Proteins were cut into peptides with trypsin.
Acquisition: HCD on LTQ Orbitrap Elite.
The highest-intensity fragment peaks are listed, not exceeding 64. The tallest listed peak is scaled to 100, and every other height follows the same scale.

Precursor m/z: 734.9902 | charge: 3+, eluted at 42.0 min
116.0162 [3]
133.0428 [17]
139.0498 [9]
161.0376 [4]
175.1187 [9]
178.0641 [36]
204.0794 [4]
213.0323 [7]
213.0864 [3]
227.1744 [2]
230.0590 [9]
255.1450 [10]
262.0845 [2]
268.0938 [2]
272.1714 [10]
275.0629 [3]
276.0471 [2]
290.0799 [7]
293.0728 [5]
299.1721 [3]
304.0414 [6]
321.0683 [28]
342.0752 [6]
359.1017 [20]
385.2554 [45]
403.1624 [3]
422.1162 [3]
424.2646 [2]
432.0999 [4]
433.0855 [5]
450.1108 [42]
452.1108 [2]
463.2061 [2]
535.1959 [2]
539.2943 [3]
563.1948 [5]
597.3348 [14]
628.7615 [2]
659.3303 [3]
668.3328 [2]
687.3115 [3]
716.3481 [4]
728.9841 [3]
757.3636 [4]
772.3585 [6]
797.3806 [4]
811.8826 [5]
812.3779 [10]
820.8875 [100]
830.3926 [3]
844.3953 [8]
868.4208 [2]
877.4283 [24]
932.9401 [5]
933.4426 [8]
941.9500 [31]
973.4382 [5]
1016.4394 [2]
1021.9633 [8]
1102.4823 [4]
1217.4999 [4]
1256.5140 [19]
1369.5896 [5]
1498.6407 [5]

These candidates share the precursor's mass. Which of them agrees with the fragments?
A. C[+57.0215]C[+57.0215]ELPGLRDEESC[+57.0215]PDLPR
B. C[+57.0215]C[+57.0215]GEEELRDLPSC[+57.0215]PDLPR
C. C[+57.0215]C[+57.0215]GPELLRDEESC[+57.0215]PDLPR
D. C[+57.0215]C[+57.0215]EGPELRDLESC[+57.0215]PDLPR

A
b and y ions matched in the spectrum: 19 for A, 10 for B, 14 for C and 13 for D.

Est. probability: 99%
Explained peaks: 175.1187 [y1], 272.1714 [y2], 385.2554 [y3], 597.3348 [y5], 299.1721 [y5(2+)], 757.3636 [y6], 844.3953 [y7], 973.4382 [y8], 1102.4823 [y9], 1217.4999 [y10], 687.3115 [y11(2+)], 772.3585 [y13(2+)], 820.8875 [y14(2+)], 877.4283 [y15(2+)], 941.9500 [y16(2+)], 1021.9633 [y17(2+)], 321.0683 [b2], 450.1108 [b3], 563.1948 [b4], 255.1450 [y2-NH3], 811.8826 [y14-H2O(2+)], 812.3779 [y14-NH3(2+)], 868.4208 [y15-H2O(2+)], 932.9401 [y16-H2O(2+)], 933.4426 [y16-NH3(2+)], 432.0999 [b3-H2O], 133.0428 [a1], 293.0728 [a2], 422.1162 [a3], 535.1959 [a4], 728.9841 [prec-H2O(3+)], 213.0864 [internal PD], 262.0845 [internal C[+57.0215]E-CO], 290.0799 [internal C[+57.0215]E], 403.1624 [internal C[+57.0215]EL], 424.2646 [internal PGLR], 539.2943 [internal PGLRD], 668.3328 [internal PGLRDE]